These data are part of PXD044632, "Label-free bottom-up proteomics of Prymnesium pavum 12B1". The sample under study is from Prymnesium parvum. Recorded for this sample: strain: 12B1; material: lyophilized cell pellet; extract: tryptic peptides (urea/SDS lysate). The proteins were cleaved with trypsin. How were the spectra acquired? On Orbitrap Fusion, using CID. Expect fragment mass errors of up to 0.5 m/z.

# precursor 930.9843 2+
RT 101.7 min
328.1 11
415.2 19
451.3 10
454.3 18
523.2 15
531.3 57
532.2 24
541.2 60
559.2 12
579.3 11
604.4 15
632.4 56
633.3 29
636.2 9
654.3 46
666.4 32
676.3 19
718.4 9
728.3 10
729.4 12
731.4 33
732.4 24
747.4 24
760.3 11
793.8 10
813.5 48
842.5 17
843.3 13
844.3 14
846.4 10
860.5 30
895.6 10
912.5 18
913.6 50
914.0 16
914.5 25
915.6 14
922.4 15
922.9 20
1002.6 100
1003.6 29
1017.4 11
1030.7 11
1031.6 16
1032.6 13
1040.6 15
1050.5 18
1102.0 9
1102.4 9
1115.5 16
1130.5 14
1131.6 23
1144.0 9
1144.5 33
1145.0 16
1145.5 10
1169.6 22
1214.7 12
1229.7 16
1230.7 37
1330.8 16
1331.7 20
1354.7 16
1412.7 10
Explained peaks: 531.3 is y5 | 632.4 is y6 +T | 731.4 is y7 +V | 844.3 is y8 +I | 1030.7 is y10 +DA | 1214.7 is y12 +AI | 718.4 is b6 | 1017.4 is b9 +IDA | 1130.5 is b10 +I | 1229.7 is b11 +V | 1330.8 is b12 +T | 813.5 is b7-H2O | 532.2 is y5 M+1 | 633.3 is y6 M+1
Interpretation: LFEEQAIDAIVTPTTGR (0.99)
Mods: none; Precursor error: -4.8 ppm; Intensity explained: 25%; Backbone bonds with an ion: 7 of 16; Protein: Amidase domain-containing protein (AB1Y20_007345, A0AB34IWY3); Protein's organism: Prymnesium parvum; Neutral mass: 1859.954 Da